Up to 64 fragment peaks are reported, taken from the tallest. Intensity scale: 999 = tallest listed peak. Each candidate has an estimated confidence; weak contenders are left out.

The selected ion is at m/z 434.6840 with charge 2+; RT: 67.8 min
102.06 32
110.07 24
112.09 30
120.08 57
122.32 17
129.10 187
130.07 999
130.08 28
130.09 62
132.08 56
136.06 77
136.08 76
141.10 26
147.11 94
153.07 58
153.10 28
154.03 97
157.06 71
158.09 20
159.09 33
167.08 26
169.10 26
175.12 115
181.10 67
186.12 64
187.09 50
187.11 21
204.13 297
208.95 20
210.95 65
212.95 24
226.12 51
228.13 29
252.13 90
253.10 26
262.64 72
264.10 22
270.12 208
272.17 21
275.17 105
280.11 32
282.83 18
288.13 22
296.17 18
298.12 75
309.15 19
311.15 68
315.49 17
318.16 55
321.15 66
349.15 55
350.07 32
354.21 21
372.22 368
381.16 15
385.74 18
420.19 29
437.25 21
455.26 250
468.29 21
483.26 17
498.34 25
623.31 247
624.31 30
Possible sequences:
1. EWT[+79.9663]PAGK (confidence 0.99)
Mods: phosphorylation on T3
Formula: C36H54N9O14P
Error: +0.8 ppm
Cleavages seen: 4 of 6
Species: Homo sapiens
Observed mass: 867.353 Da
Fragment ions:
a1	102.06
y1-H2O	129.10
y1-NH3	130.09
y1	147.11
imm(W)	159.09
y2-H2O	186.12
y2-NH3	187.11
y2	204.13
internal PAG	226.12
y5-H3PO4++	228.13
y3	275.17
a2	288.13
b2-H2O	298.12
y4-H2O	354.21
y4	372.22
y5-H3PO4	455.26

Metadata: The sample was obtained from Homo sapiens. The sample: health: multiple myeloma; strain: AMO-1; extract: phosphopeptide enrichment (Fe3+-IMAC). Protease for the digest: trypsin. Acquisition details: instrument Q Exactive Plus, fragmentation HCD.